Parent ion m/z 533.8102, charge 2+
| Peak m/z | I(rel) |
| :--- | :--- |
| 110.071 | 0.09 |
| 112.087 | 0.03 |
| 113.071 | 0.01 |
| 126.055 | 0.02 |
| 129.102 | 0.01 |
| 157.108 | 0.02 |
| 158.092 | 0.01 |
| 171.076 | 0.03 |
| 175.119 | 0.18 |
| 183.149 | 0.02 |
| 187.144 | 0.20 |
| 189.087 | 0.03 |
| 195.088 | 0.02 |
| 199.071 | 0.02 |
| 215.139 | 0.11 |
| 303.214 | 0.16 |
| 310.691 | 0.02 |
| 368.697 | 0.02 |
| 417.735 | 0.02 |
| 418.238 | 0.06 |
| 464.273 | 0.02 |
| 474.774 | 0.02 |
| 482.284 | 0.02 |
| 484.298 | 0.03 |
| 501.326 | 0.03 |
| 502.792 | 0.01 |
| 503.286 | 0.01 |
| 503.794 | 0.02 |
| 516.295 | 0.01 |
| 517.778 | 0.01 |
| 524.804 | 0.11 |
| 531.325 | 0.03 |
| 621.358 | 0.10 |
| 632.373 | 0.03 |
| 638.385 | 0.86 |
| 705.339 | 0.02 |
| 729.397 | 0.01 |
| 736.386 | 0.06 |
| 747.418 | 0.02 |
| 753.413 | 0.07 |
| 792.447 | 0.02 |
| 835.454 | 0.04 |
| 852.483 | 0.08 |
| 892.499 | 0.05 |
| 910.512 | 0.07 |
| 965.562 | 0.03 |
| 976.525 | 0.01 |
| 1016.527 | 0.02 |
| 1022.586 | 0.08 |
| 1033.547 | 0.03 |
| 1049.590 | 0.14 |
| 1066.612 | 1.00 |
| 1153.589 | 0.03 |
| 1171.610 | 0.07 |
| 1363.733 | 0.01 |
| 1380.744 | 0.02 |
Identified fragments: 110.071 -> immonium H, 112.087 -> immonium R-NH3, 157.108 -> y1-H2O+, 158.092 -> y1-NH3+, 175.119 -> y1+, 187.144 -> a2+, 195.088 -> HG internal, 215.139 -> b2+, 417.735 -> y7-H2O++, 464.273 -> HGIR internal, 474.774 -> y8-NH3++, 484.298 -> y4-NH3+, 501.326 -> y4+, 524.804 -> parent-H2O++, 621.358 -> y5-NH3+, 638.385 -> y5+, 753.413 -> y6+, 835.454 -> y7-NH3+, 852.483 -> y7+, 892.499 -> b8+, 965.562 -> y8+, 1066.612 -> parent+
Candidate peptides: {"TLVDHGIRR": "99%"}
Modified residues: none; Molecular formula: C45H79N17O13; Monoisotopic mass: 1065.6043 Da; Error: +1.4 ppm; Bond coverage: 6 of 8; From protein: Acetyl-CoA carboxylase 1 (ACACA, Q13085); Species: Homo sapiens; Precursor neutral mass: 1065.606 Da

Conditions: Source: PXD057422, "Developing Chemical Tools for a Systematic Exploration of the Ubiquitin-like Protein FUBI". In terms of species, the sample is from Homo sapiens. Recorded for this sample: strain: HEK293T; material: cell lysate pulldown; extract: neutravidin affinity pulldown. Cleaved with trypsin. The instrument used was Orbitrap Exploris 480. Note that fragments of known charge are reported as if singly charged.